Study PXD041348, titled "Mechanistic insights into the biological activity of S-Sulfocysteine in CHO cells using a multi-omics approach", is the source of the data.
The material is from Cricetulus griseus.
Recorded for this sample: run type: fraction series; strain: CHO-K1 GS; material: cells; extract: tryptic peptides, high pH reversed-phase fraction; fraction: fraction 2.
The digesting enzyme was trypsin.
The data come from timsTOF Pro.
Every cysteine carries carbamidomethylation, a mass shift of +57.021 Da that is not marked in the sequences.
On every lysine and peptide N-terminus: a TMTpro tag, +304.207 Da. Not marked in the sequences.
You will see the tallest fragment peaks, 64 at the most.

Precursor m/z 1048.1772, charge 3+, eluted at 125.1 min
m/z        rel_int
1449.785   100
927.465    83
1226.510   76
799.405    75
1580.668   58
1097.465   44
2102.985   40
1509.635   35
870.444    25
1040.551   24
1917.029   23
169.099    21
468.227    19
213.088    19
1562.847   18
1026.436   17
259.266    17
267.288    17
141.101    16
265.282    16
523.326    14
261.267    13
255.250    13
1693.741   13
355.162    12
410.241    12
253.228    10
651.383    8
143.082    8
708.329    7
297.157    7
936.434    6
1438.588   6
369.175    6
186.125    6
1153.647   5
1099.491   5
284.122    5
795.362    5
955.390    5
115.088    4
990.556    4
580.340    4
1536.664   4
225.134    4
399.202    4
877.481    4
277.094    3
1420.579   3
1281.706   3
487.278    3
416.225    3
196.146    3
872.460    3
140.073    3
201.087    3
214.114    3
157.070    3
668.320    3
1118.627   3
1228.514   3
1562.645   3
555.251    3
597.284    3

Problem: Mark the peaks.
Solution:
416.225,y(4)
799.405,y(8)
870.444,y(9)
927.465,y(10)
1040.551,y(11)
1153.647,y(12)
1281.706,y(13)
1449.785,y(15)
1562.847,y(16)
1917.029,y(20)
708.329,b(4)
795.362,b(5)
955.390,b(6)
1026.436,b(7)
1097.465,b(8)
1226.510,b(9)
1438.588,b(11)
1509.635,b(12)
1580.668,b(13)
1693.741,b(14)
2102.985,b(18)
399.202,y(4)-NH3
1420.579,b(11)-H2O
1562.645,b(13)-H2O
115.088,internal AA-CO
141.101,internal PA-CO
143.082,internal AA
169.099,internal PA
201.087,internal AE
213.088,internal PD
284.122,internal PDA
297.157,internal PAQ
355.162,internal PDAA
369.175,internal AAEP
410.241,internal LPAQ
523.326,internal PAQLL

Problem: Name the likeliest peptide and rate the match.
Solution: DCGASCAAEPDAALPAQLLGAPQSASGPR, probability 99%

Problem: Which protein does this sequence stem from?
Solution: procollagen-proline 3-dioxygenase (P3h3, A0A8C2LBU3), residues 79 to 107.

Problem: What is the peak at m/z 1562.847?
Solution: m/z 1562.847 is labelled y(16), which refers to the last 16 residues (LPAQLLGAPQSASGPR), charge 1+.

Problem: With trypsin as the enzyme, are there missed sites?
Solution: None were missed.